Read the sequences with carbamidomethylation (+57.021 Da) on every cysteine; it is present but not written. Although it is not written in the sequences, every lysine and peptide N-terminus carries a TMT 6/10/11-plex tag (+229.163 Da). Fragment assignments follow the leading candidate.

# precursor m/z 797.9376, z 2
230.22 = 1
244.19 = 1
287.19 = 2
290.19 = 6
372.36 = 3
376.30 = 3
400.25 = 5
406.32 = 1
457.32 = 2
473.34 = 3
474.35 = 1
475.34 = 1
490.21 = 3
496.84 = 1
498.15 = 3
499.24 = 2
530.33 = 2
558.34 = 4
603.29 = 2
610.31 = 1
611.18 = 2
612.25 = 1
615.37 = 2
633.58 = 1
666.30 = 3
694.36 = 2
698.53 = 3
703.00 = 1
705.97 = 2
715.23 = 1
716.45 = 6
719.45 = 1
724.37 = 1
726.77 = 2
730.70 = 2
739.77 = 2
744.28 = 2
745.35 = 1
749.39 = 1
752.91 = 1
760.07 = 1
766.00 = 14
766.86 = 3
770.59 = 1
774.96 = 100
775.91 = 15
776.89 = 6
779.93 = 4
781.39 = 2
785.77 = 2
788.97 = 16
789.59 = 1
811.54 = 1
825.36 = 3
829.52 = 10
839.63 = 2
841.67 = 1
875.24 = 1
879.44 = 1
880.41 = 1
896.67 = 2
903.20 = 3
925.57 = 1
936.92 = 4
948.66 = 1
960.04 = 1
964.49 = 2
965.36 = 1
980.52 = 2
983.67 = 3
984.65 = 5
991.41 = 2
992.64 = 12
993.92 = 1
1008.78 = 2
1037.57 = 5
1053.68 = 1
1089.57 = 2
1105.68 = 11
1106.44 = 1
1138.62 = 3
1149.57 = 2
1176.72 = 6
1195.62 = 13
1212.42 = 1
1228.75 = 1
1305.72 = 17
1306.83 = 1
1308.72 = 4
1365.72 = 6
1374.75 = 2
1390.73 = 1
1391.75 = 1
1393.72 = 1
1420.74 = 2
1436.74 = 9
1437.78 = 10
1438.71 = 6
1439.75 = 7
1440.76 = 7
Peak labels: y2 +S[Formyl]R = 290.19; y4 +AE = 490.21; y8 = 980.52; y9 +G = 1037.57; y10 +T = 1138.62; y11 +G = 1195.62; y12 +L = 1308.72; b1 +G = 287.19; b2 +L = 400.25; b4 +GT = 558.34; b6 +GT = 716.45; b7 +L = 829.52; b8 +Y = 992.64; b9 +I = 1105.68; b10 +A = 1176.72; b11 +E = 1305.72; b12 +S[Formyl] = 1420.74; y4-NH3 = 473.34; b6-H2O = 698.53; a2 = 372.36; a4 = 530.33; parent-H2O++ = 788.97; y4-NH3 isotope = 474.35; b11 isotope = 1306.83
Possible sequences:
#1 GLGTGTLYIAES[Formyl]R [probable]
Modifications: formylation on S12
Chemical formula: C67[13C]4H116N17[15N]O23
Calculated monoisotopic mass: 1593.8565 Da
Matched intensity: 32%
Bond coverage: 12 of 12
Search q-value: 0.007
Protein's organism: Homo sapiens
Neutral mass: 1593.861 Da
Order not fixed by the main ion series: none

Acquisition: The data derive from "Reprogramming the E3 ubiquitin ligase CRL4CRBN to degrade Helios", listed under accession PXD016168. Derived from Homo sapiens. Conditions of this sample: run type: fraction series; strain: Jurkat; material: cells; health: T-cell acute lymphoblastic leukemia cell line; time: 4 hours; tmt channels: vehicle (DMSO) x3, ALV1 1 µM, ALV2 1 µM; fraction: 7. Digestion enzyme: trypsin. Peptides were fragmented with CID and the spectra were recorded on Orbitrap Fusion Lumos. The fragment scans are low resolution (about ±0.5 m/z).